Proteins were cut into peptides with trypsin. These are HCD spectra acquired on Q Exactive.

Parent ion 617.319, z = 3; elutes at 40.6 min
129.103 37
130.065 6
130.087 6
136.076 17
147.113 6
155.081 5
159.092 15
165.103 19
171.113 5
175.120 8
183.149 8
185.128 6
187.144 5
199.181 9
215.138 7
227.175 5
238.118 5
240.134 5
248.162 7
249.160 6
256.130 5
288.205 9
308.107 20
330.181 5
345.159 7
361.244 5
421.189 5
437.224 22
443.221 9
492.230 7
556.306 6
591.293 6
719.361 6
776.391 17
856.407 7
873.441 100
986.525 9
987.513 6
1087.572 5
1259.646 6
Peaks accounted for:
| m/z | ion |
|---|---|
| 136.08 | Imm-Y |
| 155.08 | internal PG |
| 171.11 | internal AV |
| 175.12 | y1 |
| 185.13 | internal LA |
| 187.14 | internal TL-28 |
| 215.14 | internal TL |
| 308.11 | b2 |
| 345.16 | internal C[Carbamidomethyl]LA |
| 421.19 | b3 |
| 437.22 | y7(2+) |
| 443.22 | y3 |
| 492.23 | b4 |
| 556.31 | y4 |
| 591.29 | b5 |
| 719.36 | y5 |
| 776.39 | y6 |
| 856.41 | y7-17 |
| 873.44 | y7 |
| 986.53 | y8 |
| 1087.57 | y9 |
| 1259.65 | y11 |
Rank 1: FC[Carbamidomethyl]LAVATTLPGYLHMR
Conf.: 99%
Other possibilities: -
PTMs: carbamidomethylation on C2; Calculated monoisotopic mass: 1848.9379 Da; Matched intensity: 63%; Bond coverage: 12 of 15; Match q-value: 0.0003; Neutral mass: 1848.935 Da; Order not fixed by the main ion series: F1-C2, A6-T7, H14-M15